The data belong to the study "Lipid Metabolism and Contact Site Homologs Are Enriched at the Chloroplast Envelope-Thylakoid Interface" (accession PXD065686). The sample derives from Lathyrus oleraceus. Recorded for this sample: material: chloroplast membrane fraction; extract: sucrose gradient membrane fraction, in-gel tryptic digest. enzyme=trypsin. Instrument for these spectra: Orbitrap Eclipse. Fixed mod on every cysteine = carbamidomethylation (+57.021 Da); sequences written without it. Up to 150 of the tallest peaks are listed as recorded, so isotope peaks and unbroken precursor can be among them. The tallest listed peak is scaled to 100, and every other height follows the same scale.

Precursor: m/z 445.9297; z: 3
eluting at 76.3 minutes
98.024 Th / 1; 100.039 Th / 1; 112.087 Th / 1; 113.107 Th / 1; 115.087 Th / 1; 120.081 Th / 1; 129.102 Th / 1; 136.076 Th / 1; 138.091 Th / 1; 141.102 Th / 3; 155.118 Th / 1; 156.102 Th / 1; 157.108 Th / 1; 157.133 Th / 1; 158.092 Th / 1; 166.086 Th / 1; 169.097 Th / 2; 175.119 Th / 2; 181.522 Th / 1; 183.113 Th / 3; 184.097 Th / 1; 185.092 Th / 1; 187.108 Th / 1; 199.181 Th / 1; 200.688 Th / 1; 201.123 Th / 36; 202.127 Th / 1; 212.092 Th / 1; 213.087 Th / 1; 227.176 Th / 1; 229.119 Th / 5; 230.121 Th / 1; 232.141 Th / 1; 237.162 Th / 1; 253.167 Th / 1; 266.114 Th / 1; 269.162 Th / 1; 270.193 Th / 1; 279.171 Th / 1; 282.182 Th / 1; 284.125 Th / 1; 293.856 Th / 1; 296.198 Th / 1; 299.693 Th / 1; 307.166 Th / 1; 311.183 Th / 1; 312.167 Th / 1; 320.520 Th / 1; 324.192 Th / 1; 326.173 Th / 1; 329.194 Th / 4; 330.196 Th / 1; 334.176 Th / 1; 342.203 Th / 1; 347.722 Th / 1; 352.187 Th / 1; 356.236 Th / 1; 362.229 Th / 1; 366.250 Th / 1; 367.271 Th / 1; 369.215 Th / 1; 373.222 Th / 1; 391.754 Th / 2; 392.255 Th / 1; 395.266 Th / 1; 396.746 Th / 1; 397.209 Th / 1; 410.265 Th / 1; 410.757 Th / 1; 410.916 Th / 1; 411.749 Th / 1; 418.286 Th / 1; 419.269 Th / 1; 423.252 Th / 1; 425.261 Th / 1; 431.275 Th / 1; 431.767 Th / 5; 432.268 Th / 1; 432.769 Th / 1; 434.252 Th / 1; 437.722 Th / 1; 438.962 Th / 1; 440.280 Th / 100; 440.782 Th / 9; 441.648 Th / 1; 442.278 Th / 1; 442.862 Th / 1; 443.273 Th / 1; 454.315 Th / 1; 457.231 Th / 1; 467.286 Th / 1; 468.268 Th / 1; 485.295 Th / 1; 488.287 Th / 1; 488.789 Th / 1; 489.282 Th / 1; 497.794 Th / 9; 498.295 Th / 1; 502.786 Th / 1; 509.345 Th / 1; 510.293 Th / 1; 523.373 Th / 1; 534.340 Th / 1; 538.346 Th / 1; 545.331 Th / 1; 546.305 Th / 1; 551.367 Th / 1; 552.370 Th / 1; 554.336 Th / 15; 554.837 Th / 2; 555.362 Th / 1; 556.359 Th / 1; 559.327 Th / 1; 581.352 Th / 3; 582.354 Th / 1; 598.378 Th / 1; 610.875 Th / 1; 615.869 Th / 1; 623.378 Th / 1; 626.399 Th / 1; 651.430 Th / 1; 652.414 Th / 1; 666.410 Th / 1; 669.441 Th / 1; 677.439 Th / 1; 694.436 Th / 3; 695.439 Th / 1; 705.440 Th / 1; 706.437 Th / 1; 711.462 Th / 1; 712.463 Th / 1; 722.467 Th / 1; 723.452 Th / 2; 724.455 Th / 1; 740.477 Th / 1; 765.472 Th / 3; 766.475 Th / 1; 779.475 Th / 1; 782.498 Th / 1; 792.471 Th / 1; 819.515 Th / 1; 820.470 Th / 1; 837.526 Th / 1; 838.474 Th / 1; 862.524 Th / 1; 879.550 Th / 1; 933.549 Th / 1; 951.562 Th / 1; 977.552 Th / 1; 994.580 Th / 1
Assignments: [(175.12, "y1"), (232.14, "y2"), (329.19, "y3"), (485.30, "y4"), (598.38, "y5"), (299.69, "y5++"), (711.46, "y6"), (356.24, "y6++"), (782.50, "y7"), (391.75, "y7++"), (879.55, "y8"), (440.28, "y8++"), (994.58, "y9"), (497.79, "y9++"), (554.34, "y10++"), (610.88, "y11++"), (229.12, "b2"), (342.20, "b3"), (457.23, "b4"), (157.11, "y1-H2O"), (158.09, "y1-NH3"), (311.18, "y3-H2O"), (312.17, "y3-NH3"), (467.29, "y4-H2O"), (468.27, "y4-NH3"), (581.35, "y5-NH3"), (694.44, "y6-NH3"), (347.72, "y6-NH3++"), (765.47, "y7-NH3"), (862.52, "y8-NH3"), (431.77, "y8-NH3++"), (977.55, "y9-NH3"), (488.79, "y9-H2O++"), (489.28, "y9-NH3++"), (545.33, "y10-H2O++"), (324.19, "b3-H2O"), (201.12, "a2"), (141.10, "internal PA-CO"), (169.10, "internal PA"), (185.09, "internal DP-CO"), (199.18, "internal LL-CO"), (213.09, "internal DP"), (227.18, "internal LL"), (270.19, "internal LR"), (282.18, "internal PAL"), (284.13, "internal DPA"), (326.17, "internal LDP"), (395.27, "internal PALL"), (397.21, "internal LDPA"), (454.32, "internal ALLR"), (551.37, "internal PALLR"), (112.09, "imm(R-NH3)"), (202.13, "a2 isotope"), (230.12, "b2 isotope"), (330.20, "y3 isotope"), (392.26, "y7++ isotope"), (432.27, "y8-NH3++ isotope"), (432.77, "y8-NH3++ 2nd isotope"), (440.78, "y8++ isotope"), (498.30, "y9++ isotope"), (552.37, "internal PALLR isotope"), (554.84, "y10++ isotope"), (582.35, "y5-NH3 isotope"), (695.44, "y6-NH3 isotope"), (712.46, "y6 isotope"), (766.48, "y7-NH3 isotope")]
Candidate peptides:
#1 DLLDPALLRPGR (secure, 99%)
Chemical formula: C59H102N18O17
Calculated monoisotopic mass: 1334.7670 Da
Error: +0.2 ppm
Explained intensity: 89%
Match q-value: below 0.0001
Precursor neutral mass: 1334.767 Da